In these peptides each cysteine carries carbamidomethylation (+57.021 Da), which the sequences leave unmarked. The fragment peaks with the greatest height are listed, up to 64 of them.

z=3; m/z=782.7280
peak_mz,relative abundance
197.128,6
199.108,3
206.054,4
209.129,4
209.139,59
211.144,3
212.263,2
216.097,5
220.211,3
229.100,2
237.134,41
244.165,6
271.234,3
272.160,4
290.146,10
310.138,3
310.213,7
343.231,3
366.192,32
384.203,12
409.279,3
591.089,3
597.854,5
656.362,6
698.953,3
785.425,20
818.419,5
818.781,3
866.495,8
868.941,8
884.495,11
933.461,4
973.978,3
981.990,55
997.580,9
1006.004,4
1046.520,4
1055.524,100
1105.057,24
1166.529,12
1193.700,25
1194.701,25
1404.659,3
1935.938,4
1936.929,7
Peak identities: a2 at 209.139, PM internal at 229.100, b2 at 237.134, y2 at 290.146, b3-H2O at 366.192, b3 at 384.203, y14^2 at 818.419, y15^2 at 868.941, y16^2 at 933.461, y17^2 at 981.990, y18-H2O^2 at 1046.520, y18^2 at 1055.524, y19^2 at 1105.057, y10 at 1166.529
Peptide: HVFPETTIVRPAPMFGFEDR [probable, 90%]
PTMs: none; Explained intensity: 65%; Source protein: NADH dehydrogenase (Ubiquinone)-like protein (CTHT_0048740, G0SB35)

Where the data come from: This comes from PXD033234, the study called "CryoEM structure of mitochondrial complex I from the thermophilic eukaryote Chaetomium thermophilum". The sample is from Thermochaetoides thermophila. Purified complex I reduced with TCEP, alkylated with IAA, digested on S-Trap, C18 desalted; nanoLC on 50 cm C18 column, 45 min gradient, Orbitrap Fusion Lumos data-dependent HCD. The sample: material: purified mitochondrial complex I. Proteolysis: trypsin. Spectra were recorded on Orbitrap Fusion Lumos using HCD fragmentation.